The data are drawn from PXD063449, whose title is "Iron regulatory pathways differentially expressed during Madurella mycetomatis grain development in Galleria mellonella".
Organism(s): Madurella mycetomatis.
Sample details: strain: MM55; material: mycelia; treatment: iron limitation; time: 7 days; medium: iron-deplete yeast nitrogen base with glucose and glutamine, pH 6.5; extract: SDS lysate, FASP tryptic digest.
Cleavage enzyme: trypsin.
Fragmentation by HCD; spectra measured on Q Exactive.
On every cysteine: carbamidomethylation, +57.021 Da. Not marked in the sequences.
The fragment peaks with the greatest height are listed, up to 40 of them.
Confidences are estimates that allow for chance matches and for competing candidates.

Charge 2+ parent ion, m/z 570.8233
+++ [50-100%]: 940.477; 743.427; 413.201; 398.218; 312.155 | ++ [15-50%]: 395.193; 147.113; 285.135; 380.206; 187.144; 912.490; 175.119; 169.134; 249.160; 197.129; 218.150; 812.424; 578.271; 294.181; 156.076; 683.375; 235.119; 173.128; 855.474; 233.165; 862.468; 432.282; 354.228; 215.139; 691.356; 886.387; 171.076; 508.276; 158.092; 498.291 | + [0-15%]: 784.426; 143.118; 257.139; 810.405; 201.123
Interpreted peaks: 147.113: y1 +K, 218.150: y2 +A, 432.282: y4 +TI, 743.427: y7 +PVD, 398.218: b3 +IFH, 810.405: b7, 201.123: y2-NH3, 862.468: y8-H2O, 380.206: b3-H2O, 691.356: b6-H2O, 233.165: a2, 312.155: PVD internal, 413.201: PVDT internal
Match: IFHPVDTIAK
Confidence in the match: 99%
PTMs: none
Elemental formula: C54H85N13O14
Precursor mass error: -1.6 ppm
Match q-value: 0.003
Protein: Mitochondrial GTP/GDP carrier protein 1 (MMYC01_202009, A0A175WFE4)
Position in protein: 31-40
Neutral mass: 1139.632 Da
Peptide ends: one end was not made by the enzyme
Order not fixed by the main ion series: I1-H3, P4-D6